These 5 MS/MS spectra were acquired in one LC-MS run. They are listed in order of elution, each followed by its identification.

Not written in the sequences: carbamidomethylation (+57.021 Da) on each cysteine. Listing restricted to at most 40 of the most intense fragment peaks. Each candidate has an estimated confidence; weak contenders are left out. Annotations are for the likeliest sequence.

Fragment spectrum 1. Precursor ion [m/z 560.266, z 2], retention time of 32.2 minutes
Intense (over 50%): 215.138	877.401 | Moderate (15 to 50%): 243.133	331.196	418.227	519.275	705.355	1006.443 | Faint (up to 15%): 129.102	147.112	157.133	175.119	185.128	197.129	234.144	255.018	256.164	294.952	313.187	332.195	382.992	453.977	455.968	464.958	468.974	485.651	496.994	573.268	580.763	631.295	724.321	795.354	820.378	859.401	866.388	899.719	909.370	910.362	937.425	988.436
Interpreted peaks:
y1 +K 147.112
y2 +S 234.144
y3 +P 331.196
y4 +S 418.227
y5 +T 519.275
y6 +W 705.355
y7 +D 820.378
y8 +G 877.401
y9 +E 1006.443
b2 +LE 243.133
y1-H2O 129.102
y3-H2O 313.187
y9-H2O 988.436
a2 215.138
Candidate peptides:
1) LEGDWTSPSK: 0.99
Modifications: none
Chemical formula: C49H74N12O18
Cleavages seen: 9 of 9
Source protein: Putative RNA-binding protein 15B (RBM15B, Q8NDT2)
Species: Homo sapiens

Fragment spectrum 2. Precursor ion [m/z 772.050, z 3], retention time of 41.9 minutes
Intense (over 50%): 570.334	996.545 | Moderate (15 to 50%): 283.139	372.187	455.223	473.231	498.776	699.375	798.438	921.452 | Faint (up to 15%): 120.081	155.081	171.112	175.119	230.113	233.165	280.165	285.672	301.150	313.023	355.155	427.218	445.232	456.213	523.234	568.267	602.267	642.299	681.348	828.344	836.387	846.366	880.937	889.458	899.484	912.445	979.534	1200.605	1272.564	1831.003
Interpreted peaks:
y1 +R 175.119
y5 570.334
y5²⁺ 285.672
y6 +E 699.375
y7 +V 798.438
y8 +T 899.484
y9 +P 996.545
y9²⁺ 498.776
y11 +GM(ox) 1200.605
y18²⁺ 921.452
b3 +ATQ 301.150
b4 +A 372.187
b5 +T 473.231
y18-CH4SO²⁺ 889.458
y18-H2O²⁺ 912.445
b2-H2O 155.081
b3-H2O 283.139
b4-NH3 355.155
b5-H2O 455.223
b5-NH3 456.213
int(GL) 171.112
int(TQ) 230.113
int(PTVE) 427.218
Candidate peptides:
1) ATQATPSGLGTEGM(ox)PTVEPGLQR: 0.90
Modifications: oxidation on M14
Chemical formula: C96H160N28O36S
Cleavages seen: 10 of 22
Source protein: Putative RNA-binding protein 15B (RBM15B, Q8NDT2)
Species: Homo sapiens

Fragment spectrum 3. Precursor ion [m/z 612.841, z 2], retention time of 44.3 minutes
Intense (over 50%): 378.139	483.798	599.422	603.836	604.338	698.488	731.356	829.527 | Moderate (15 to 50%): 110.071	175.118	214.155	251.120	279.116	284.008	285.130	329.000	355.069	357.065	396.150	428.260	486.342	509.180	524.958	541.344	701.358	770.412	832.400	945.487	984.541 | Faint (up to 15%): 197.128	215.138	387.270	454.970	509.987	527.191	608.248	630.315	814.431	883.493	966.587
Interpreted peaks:
y1 +R 175.118
y3 +IV 387.270
y4 +V 486.342
y5 +I 599.422
y6 +V 698.488
y7 +M 829.527
y8 +H 966.587
y8²⁺ 483.798
b3 +EEH 396.150
b4 +M 527.191
b3-H2O 378.139
b4-H2O 509.180
b5-H2O 608.248
p-H2O²⁺ 603.836
H immonium 110.071
p-H2O²⁺+i 604.338
Candidate peptides:
1) EEHMVIVIVR: 0.99
Modifications: none
Chemical formula: C54H93N15O15S
Cleavages seen: 7 of 9
Source protein: Putative RNA-binding protein 15B (RBM15B, Q8NDT2)
Species: Homo sapiens

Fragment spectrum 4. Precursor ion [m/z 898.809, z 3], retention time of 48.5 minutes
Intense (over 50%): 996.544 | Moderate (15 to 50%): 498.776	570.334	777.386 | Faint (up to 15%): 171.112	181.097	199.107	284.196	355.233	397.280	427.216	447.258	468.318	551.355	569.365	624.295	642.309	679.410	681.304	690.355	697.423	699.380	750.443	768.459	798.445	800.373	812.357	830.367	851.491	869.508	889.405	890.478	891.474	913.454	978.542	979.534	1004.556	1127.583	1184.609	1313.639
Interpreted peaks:
y5 570.334
y6 +E 699.380
y7 +V 798.445
y9 +PT 996.544
y9²⁺ 498.776
y10 +M 1127.583
y11 +G 1184.609
y12 +E 1313.639
y18²⁺ 913.454
b2 +AV 171.112
b3 +L 284.196
b4 +L 397.280
b5 +A 468.318
b6 +T 569.365
b7 +Q 697.423
b8 +A 768.459
b9 +T 869.508
y9-H2O 978.542
b6-H2O 551.355
b7-H2O 679.410
b8-H2O 750.443
b9-H2O 851.491
int(TP-H2O) 181.097
int(TP) 199.107
int(PTVE) 427.216
Candidate peptides:
1) AVLLATQATPSGLGTEGMPTVEPGLQR: 0.99
Modifications: none
Chemical formula: C116H196N32O39S
Cleavages seen: 15 of 26
Source protein: Putative RNA-binding protein 15B (RBM15B, Q8NDT2)
Species: Homo sapiens

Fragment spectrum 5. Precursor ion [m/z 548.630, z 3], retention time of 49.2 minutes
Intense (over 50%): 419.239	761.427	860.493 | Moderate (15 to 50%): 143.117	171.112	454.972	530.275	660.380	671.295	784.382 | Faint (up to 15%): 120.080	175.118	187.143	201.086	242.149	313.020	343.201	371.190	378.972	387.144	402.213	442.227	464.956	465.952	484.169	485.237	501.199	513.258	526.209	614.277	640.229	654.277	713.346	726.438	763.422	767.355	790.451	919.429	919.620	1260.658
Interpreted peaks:
y1 +R 175.118
y3 +PF 419.239
y5 +LQ 660.380
y6 +T 761.427
y7 +V 860.493
b2 +AV 171.112
b3 +A 242.149
b4 +E 371.190
b5 +A 442.227
b7 +DN 671.295
b8 +I 784.382
y3-NH3 402.213
y4-NH3 530.275
b8-NH3 767.355
a2 143.117
int(AE) 201.086
F immonium 120.080
Candidate peptides:
1) AVAEADNIVTLQPFR: 0.99
Modifications: none
Chemical formula: C73H118N20O23
Cleavages seen: 10 of 14
Source protein: Thioredoxin domain-containing protein 3 (NME8, Q8N427)
Species: Homo sapiens

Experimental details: Sample: Homo sapiens. Precursor fragmentation: HCD.